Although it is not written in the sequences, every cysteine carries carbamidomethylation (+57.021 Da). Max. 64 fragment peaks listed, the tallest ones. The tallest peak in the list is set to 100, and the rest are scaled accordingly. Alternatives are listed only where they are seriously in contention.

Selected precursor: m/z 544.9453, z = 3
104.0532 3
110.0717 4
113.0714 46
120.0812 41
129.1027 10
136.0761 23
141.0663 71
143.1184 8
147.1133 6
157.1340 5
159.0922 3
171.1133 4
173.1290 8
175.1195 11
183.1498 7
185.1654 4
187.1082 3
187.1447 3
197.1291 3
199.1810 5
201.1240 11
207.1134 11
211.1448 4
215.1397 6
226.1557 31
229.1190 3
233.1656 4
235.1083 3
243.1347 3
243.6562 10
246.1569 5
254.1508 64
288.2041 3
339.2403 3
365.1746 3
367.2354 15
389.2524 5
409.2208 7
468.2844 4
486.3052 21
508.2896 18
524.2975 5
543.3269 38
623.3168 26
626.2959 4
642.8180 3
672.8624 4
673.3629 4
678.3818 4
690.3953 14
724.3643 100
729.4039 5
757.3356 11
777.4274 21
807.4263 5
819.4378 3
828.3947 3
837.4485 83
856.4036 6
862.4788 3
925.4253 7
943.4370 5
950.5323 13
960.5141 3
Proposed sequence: YPHLDMVSFGPTLR
Probability: 99%
PTMs: none
Calculated monoisotopic mass: 1631.8130 Da
Precursor error: +0.7 ppm
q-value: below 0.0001
Measured neutral mass: 1631.814 Da
Marked peaks: 120.0812 (imm F), 543.3269 (y5), 136.0761 (imm Y), 486.3052 (y4), 777.4274 (y7), 690.3953 (y6), 757.3356 (b6), 175.1195 (y1), 243.6562 (y4++), 925.4253 (b8-H2O), 856.4036 (b7), 943.4370 (b8), 389.2524 (y3), 110.0717 (imm H), 673.3629 (y6-NH3), 626.2959 (b5), 288.2041 (y2), 104.0532 (imm M)

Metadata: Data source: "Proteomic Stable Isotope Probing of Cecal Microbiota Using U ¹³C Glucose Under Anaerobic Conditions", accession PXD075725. Recorded for this sample: organism: mouse cecal microbiota; treatment: 100% U-13C glucose labelling; medium: deoxygenated M9 medium with 0.3 g/L sodium thioglycolate; setting: anaerobic incubation. enzyme=trypsin. Acquisition: HCD on Orbitrap Fusion Lumos.